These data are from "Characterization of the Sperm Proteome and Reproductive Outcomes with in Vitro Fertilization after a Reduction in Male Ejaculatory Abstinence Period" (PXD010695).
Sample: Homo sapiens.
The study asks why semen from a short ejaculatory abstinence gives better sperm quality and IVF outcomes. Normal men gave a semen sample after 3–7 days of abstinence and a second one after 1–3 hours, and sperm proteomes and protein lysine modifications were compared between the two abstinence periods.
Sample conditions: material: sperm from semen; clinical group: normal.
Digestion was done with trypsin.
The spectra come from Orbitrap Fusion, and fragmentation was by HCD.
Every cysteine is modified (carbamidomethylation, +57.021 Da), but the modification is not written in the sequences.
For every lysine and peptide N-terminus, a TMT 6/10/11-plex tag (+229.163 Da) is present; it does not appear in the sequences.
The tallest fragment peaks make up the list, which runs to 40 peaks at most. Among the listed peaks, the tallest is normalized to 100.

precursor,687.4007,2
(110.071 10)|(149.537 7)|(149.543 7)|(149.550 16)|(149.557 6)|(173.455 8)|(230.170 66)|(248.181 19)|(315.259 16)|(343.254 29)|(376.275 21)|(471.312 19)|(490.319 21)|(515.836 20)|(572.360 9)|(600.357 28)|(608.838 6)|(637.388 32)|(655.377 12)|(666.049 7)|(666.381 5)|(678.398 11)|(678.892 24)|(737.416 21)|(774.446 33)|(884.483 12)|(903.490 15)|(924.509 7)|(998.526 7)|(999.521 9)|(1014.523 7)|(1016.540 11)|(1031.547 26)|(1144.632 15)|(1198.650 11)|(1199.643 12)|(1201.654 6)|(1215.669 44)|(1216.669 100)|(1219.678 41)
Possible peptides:
- IQEHFNK [0.99]
PTMs: only the fixed ones
Matched intensity: 53%
Order taken from the database: none
Annotated peaks: 230.170 intact tag | 774.446 y(4) | 637.388 y(3) | 343.254 b(1) | 600.357 b(3) | 1031.547 y(6) | 678.892 p-NH3²⁺ | 737.416 b(4) | 376.275 y(1) | 490.319 y(2) | 471.312 b(2) | 315.259 a(1) | 903.490 y(5) | 884.483 b(5) | 678.398 p-H2O²⁺ | 110.071 Imm-H | 572.360 a(3) | 998.526 b(6) | 1014.523 y(6)-NH3